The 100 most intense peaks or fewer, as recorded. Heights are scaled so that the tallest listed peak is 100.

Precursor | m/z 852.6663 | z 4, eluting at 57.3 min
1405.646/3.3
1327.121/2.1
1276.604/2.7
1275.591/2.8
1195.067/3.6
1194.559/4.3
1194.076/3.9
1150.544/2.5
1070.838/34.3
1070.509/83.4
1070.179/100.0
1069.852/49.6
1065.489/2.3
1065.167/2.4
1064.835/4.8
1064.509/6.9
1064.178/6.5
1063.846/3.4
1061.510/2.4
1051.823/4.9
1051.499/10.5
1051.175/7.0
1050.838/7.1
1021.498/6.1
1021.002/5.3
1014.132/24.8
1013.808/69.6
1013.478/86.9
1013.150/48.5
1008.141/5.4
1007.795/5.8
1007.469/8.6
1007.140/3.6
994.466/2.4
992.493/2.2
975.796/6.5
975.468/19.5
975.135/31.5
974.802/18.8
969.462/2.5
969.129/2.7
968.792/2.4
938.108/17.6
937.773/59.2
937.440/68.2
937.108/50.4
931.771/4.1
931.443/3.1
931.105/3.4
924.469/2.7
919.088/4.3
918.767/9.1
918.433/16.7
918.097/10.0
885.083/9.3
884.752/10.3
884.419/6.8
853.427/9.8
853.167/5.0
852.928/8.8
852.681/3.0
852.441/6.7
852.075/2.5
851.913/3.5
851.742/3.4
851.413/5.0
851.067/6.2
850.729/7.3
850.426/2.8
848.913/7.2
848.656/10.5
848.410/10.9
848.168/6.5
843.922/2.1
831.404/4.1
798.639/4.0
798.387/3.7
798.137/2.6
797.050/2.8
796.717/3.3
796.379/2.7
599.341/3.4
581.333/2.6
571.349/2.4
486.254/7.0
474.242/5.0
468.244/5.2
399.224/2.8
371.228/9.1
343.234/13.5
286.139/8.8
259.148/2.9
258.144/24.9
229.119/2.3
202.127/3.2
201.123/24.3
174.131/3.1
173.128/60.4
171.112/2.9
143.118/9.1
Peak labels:
| m/z | ion |
|---|---|
| 474.242 | y(4) |
| 850.426 | y(15)^2 |
| 992.493 | y(17)^2 +HF |
| 1021.002 | y(18)^2 +G |
| 1150.544 | y(20)^2 +C[Carbamidomethyl]V |
| 1194.076 | y(21)^2 +S |
| 796.379 | y(21)^3 |
| 1275.591 | y(22)^2 +Y |
| 850.729 | y(22)^3 |
| 884.419 | y(23)^3 +T |
| 918.097 | y(24)^3 +T |
| 937.108 | y(25)^3 +G |
| 974.802 | y(26)^3 +L |
| 1013.150 | y(27)^3 +D |
| 1050.838 | y(28)^3 +I |
| 1069.852 | y(29)^3 +G |
| 201.123 | b(2) +SI |
| 258.144 | b(3) +G |
| 371.228 | b(4) +I |
| 486.254 | b(5) +D |
| 599.341 | b(6) +L |
| 798.387 | y(14)-17^2 |
| 468.244 | b(5)-18 |
| 581.333 | b(6)-18 |
| 173.128 | a(2) |
| 343.234 | a(4) |
| 571.349 | a(6) |
| 848.168 | precursor-18^4 |
| 848.410 | precursor-17^4 |
| 143.118 | int(IG-28) |
| 171.112 | int(IG) |
| 229.119 | int(ID) |
| 286.139 | int(GID) |
| 399.224 | int(IGID) |
| 174.131 | a(2) iso1 |
| 202.127 | b(2) iso1 |
| 259.148 | b(3) iso1 |
| 796.717 | y(21)^3 iso1 |
| 797.050 | y(21)^3 iso2 |
| 848.656 | precursor-17^4 iso1 |
| 848.913 | precursor-17^4 iso2 |
| 851.067 | y(22)^3 iso1 |
| 884.752 | y(23)^3 iso1 |
| 885.083 | y(23)^3 iso2 |
| 918.433 | y(24)^3 iso1 |
| 918.767 | y(24)^3 iso2 |
| 937.440 | y(25)^3 iso1 |
| 937.773 | y(25)^3 iso2 |
| 938.108 | y(25)^3 iso3 |
| 975.135 | y(26)^3 iso1 |
| 975.468 | y(26)^3 iso2 |
| 975.796 | y(26)^3 iso3 |
| 1013.478 | y(27)^3 iso1 |
| 1013.808 | y(27)^3 iso2 |
| 1021.498 | y(18)^2 iso1 |
| 1051.175 | y(28)^3 iso1 |
| 1070.179 | y(29)^3 iso1 |
| 1070.509 | y(29)^3 iso2 |
| 1070.838 | y(29)^3 iso3 |
Likeliest peptide: SIGIDLGTTYSC[Carbamidomethyl]VGHFSNNRVEIIANDQGNR, probability 99%
PTMs: carbamidomethylation on C12 | Calculated monoisotopic mass: 3406.6324 Da | Precursor mass error: +1.1 ppm | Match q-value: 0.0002 | Measured neutral mass: 3406.636 Da

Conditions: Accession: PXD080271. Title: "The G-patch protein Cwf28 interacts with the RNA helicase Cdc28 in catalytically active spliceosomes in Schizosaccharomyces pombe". The sample material stems from Schizosaccharomyces pombe. Conditions of this sample: strain: h- cwf28-TAP::KanMX4; genotype: Cwf28 C-terminally TAP-tagged; material: tandem affinity purification eluate from cells; treatment: bait: Cwf28-TAP; medium: YE + 5S, 32 °C; extract: tandem affinity purification, tryptic digest. Proteins were digested with trypsin. MS2 spectra: HCD, acquired on LTQ Orbitrap Elite.